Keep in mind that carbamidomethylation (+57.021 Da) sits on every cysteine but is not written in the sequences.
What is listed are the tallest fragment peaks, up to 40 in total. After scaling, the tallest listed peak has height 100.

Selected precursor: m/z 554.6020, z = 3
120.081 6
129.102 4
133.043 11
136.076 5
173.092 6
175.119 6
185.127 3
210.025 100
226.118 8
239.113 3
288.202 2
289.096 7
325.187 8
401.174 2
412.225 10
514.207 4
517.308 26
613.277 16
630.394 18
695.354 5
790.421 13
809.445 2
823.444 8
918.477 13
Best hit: CQPQVMGACLTQLR (tentative); alternatively CQPQVMGACLTQIR (tentative)
Measured neutral mass: 1660.784 Da
Fragment annotation (best match): 133.04 = a1, 175.12 = y1, 226.12 = int(QP), 288.20 = y2, 289.10 = b2, 325.19 = int(PQV), 514.21 = b4, 517.31 = y4, 613.28 = b5, 630.39 = y5, 790.42 = y6, 918.48 = y8

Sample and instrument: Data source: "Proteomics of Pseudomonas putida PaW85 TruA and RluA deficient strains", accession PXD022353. The biological source of the sample is Pseudomonas putida KT2440. Conditions of this sample: strain: PaW85 (KT2440 isogenic); material: whole cells; genotype: truA deletion; medium: M9 glucose + casamino acids; time: mid-log phase. Protease used: trypsin. The peptides were measured on LTQ Orbitrap XL.